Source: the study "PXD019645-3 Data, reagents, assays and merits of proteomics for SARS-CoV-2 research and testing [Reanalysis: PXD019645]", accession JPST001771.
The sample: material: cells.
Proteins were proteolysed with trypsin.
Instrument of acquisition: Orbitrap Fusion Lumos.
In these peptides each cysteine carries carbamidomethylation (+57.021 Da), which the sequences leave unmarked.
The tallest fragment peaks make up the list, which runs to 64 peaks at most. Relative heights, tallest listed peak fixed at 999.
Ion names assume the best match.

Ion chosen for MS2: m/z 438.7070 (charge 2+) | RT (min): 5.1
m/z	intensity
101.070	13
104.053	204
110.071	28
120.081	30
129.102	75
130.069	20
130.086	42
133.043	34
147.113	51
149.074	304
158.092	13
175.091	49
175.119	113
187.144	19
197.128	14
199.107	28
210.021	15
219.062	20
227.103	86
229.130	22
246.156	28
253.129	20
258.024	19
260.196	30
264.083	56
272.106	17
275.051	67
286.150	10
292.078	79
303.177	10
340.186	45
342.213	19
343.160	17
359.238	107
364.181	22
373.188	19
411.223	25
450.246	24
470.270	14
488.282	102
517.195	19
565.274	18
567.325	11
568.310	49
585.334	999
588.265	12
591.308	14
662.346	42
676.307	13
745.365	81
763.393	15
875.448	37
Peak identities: 104.053 Imm-M, 133.043 Imm-C(cam), 158.092 y1-NH3, 175.119 y1, 199.107 int PE-CO, 227.103 int PE, 229.130 y2-NH3, 246.156 y2, 264.083 a2, 292.078 b2, 340.186 int PEI, 342.213 y3-NH3, 359.238 y3, 364.181 y6-H2O++, 373.188 y6++, 411.223 int PEIA, 470.270 y4-H2O, 488.282 y4, 567.325 y5-H2O, 568.310 y5-NH3, 585.334 y5, 745.365 y6
Potential peptides:
#1 MCPEIAR (0.99)
Modifications: only the fixed ones; Chemical formula: C35H61N11O11S2; Monoisotopic mass: 875.3993 Da; Precursor error: +0.1 ppm; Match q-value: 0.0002; Precursor neutral mass: 875.399 Da; Stretches of unproven order: none